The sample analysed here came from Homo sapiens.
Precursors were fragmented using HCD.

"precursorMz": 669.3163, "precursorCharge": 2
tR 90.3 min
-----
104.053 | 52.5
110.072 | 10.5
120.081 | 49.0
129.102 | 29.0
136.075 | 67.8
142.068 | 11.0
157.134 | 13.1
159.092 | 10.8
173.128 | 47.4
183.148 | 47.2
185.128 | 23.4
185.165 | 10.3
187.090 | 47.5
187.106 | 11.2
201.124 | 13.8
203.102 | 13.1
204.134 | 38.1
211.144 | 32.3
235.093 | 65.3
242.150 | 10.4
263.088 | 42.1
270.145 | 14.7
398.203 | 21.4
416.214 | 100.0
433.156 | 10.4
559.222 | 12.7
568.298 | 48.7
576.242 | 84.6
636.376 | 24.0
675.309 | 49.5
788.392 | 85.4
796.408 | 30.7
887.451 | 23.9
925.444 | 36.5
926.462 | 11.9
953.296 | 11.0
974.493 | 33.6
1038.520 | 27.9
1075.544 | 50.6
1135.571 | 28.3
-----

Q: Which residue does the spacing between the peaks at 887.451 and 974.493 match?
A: A residue mass of 87.032, that of serine (S), matches the observed gap of 87.042.

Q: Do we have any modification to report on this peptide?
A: Yes, the following: carbamidomethylation on C8.

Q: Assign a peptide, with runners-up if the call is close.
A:
* MMTSVLVC[+57.0215]PDGK | confident, 99%

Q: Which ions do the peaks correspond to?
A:
m/z 204.134: y2
m/z 416.214: y4
m/z 576.242: y5
m/z 675.309: y6
m/z 788.392: y7
m/z 887.451: y8
m/z 974.493: y9
m/z 1075.544: y10
m/z 263.088: b2
m/z 129.102: y1-H2O
m/z 187.106: y2-NH3
m/z 398.203: y4-H2O
m/z 559.222: y5-NH3
m/z 433.156: b4-H2O
m/z 235.093: a2
m/z 104.053: Imm-M

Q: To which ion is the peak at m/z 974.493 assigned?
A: Identity of m/z 974.493: y9 - the last 9 residues (SVLVCPDGK), charge 1+.

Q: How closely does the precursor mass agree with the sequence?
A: A theoretical m/z of 669.3167 puts the error at -0.6 ppm.